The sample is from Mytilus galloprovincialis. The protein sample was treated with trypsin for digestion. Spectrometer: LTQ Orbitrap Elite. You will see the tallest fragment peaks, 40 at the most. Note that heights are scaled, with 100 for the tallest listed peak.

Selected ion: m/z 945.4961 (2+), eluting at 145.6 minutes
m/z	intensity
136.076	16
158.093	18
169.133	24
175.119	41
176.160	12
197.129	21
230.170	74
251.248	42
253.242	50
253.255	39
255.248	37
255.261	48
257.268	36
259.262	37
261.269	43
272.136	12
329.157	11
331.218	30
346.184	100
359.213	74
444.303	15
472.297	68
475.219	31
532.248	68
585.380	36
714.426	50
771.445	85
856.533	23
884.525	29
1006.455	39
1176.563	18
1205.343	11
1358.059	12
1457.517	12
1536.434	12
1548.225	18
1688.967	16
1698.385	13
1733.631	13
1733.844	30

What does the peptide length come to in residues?
The peptide has 15 residues.

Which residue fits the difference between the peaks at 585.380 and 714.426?
The distance between the peaks is 129.046, which fits the residue mass of glutamate (E), 129.043.

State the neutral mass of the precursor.
(m/z − 1.00728) × 2 = 1888.978 Da.

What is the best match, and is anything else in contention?
[+229.1629]-ELLEGIPVYDADGNR
How sure: 99%
Other contenders: none

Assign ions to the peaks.
  136.076 immonium Y
  158.093 y1-17
  169.133 PV-28 internal
  175.119 y1
  197.129 PV internal
  230.170 cleaved tag
  272.136 y2-17
  329.157 y3-17
  331.218 a1
  346.184 y3
  359.213 b1
  444.303 a2
  472.297 b2
  475.219 PVYD internal
  532.248 y5
  585.380 b3
  714.426 b4
  771.445 b5
  856.533 a6
  884.525 b6
  1006.455 y9
  1176.563 y11

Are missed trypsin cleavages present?
There are none.